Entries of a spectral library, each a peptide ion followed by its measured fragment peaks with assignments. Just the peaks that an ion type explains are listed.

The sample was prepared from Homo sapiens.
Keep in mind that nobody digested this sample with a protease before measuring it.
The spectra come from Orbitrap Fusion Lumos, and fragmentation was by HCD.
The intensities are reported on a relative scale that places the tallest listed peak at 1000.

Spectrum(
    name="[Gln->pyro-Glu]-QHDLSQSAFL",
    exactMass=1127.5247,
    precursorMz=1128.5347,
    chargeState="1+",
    mzs=[249.099, 364.125, 449.215, 477.211, 546.229, 564.241, 674.289, 761.321, 779.332, 832.361, 850.367],
    intensities=[300, 1000, 619, 742, 417, 499, 170, 265, 384, 153, 177],
    label=["b2", "b3", "a4", "b4", "b5-H2O", "b5", "b6-H2O", "b7-H2O", "b7", "b8-H2O", "b8"]
)
Posterior probability: 0.99

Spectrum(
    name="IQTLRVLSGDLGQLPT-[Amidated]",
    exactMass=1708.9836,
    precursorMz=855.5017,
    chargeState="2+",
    mzs=[171.112, 198.123, 216.134, 242.150, 329.218, 542.313, 824.529, 911.572, 968.602, 1083.618, 1196.703, 1253.722, 1353.783, 1381.775, 1466.874, 1494.862],
    intensities=[129, 79, 1000, 101, 96, 101, 161, 149, 115, 573, 110, 144, 142, 562, 574, 563],
    label=["internal LG", "y2-H2O", "y2", "b2", "y3", "b10(2+)", "b7", "b8", "b9", "b10", "b11", "b12", "a13", "b13", "a14", "b14"]
)
Posterior probability: 0.99